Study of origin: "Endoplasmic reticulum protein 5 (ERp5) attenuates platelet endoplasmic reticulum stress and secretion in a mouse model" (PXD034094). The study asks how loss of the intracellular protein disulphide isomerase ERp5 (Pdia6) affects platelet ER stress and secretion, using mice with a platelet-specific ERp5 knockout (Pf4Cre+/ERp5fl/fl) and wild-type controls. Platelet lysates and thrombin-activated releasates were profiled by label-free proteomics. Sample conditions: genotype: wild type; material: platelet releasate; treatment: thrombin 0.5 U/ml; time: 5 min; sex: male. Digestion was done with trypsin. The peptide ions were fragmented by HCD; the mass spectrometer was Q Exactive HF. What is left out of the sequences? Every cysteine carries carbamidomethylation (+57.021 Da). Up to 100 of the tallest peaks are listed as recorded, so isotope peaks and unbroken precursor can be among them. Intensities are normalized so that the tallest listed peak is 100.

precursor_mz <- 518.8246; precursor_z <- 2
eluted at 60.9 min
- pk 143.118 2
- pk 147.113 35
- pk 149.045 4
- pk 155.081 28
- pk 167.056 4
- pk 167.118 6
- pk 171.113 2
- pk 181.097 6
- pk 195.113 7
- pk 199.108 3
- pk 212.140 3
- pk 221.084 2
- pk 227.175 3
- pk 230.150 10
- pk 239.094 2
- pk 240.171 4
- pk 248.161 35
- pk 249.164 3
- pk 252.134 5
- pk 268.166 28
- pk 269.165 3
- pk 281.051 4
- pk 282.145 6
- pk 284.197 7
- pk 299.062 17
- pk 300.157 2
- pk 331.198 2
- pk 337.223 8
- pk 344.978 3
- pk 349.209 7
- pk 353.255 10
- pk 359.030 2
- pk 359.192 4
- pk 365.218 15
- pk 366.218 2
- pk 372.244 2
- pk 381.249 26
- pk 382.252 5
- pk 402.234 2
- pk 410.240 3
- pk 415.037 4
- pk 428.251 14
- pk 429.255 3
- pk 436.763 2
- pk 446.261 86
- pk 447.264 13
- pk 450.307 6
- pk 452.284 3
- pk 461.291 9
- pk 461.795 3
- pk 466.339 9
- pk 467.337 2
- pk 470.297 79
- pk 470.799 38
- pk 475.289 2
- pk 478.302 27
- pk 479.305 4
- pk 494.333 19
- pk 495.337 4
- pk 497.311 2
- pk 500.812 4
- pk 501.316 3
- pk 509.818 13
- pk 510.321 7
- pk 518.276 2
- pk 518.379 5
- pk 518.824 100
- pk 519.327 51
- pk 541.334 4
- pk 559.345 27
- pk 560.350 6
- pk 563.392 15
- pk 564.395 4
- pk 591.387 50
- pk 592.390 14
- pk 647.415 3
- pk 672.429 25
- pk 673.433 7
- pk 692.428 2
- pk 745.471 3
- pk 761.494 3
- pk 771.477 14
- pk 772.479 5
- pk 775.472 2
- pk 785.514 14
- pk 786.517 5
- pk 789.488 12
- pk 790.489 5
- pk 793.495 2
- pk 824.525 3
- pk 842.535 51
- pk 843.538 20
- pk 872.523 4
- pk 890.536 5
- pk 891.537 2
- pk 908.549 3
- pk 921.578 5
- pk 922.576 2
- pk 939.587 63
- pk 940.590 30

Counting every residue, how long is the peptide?
10 residues.

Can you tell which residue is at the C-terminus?
That is lysine (K).

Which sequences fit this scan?
PPGLLLPTTK - very high, 99%

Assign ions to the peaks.
GL-CO internal 143.12, y1 147.11, PG internal 155.08, a2 167.12, GL internal 171.11, PT-H2O internal 181.10, b2 195.11, PT internal 199.11, LL internal 227.18, y2-H2O 230.15, y2 248.16, y2 iso1 249.16, b3 252.13, PGL internal 268.17, PTT-H2O internal 282.15, GLL internal 284.20, PTT internal 300.16, y3-H2O 331.20, a4 337.22, y3 349.21, b4 365.22, b4 iso1 366.22, PGLL internal 381.25, PGLL internal iso1 382.25, y4-H2O 428.25, y4-H2O iso1 429.26, y4 446.26, y4 iso1 447.26, a5 450.31, y9-H2O^2 461.29, y9-H2O^2 iso1 461.80, y9^2 470.30, y9^2 iso1 470.80, b5 478.30, b5 iso1 479.31, PGLLL internal 494.33, PGLLL internal iso1 495.34, p-H2O^2 509.82, p-H2O^2 iso1 510.32, p^2 518.82, p^2 iso1 519.33, y5-H2O 541.33, y5 559.35, y5 iso1 560.35, a6 563.39, a6 iso1 564.40, b6 591.39, b6 iso1 592.39, y6 672.43, y6 iso1 673.43, a8 761.49, b8-H2O 771.48, b8-H2O iso1 772.48, y7 785.51, y7 iso1 786.52, b8 789.49, b8 iso1 790.49, y8-H2O 824.53, y8 842.54, y8 iso1 843.54, b9-H2O 872.52, b9 890.54, b9 iso1 891.54, y9-H2O 921.58, y9-H2O iso1 922.58, y9 939.59, y9 iso1 940.59

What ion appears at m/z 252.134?
The peak at m/z 252.134 is the ion b3, which here means the first 3 residues (PPG), charge 1+.